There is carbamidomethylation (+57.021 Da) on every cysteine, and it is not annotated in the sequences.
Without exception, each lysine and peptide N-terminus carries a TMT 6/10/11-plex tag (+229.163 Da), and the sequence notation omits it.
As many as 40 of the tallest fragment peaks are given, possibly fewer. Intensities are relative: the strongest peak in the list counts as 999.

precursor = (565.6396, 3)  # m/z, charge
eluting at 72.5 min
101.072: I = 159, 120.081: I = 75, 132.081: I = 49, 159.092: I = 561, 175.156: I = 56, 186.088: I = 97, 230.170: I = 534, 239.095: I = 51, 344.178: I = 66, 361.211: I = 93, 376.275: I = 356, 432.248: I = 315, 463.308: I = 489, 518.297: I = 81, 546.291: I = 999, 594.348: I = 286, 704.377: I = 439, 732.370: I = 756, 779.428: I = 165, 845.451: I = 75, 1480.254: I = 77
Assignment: MANWLAGQMSK
Match confidence: 0.99
Also possible: n/a
Calculated monoisotopic mass: 1693.9050 Da; Matched intensity: 94%; Bond coverage: 9 of 10; Protein's organism: Danio rerio; Neutral mass: 1693.897 Da
Fragment ions: immonium Q = 101.072 | immonium W = 159.092 | AN internal = 186.088 | cleaved tag = 230.170 | b1 = 361.211 | y1 = 376.275 | b2 = 432.248 | y2 = 463.308 | a3 = 518.297 | b3 = 546.291 | y3 = 594.348 | a4 = 704.377 | b4 = 732.370 | y5 = 779.428 | b5 = 845.451

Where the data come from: Organism: Danio rerio. Zebrafish were exposed for 21 days to the aromatase inhibitor fadrozole at 0, 0.1, 1 and 10 µg/L in a fish short-term reproduction assay to link aromatase inhibition with reproductive effects. Liver and gonad proteomes of each sex were quantified by TMT-6plex, with the dose groups and replicates pooled into one multiplexed run per tissue. Sample conditions: material: testis; time: 21 days exposure. The protease used was trypsin. The data come from Q Exactive.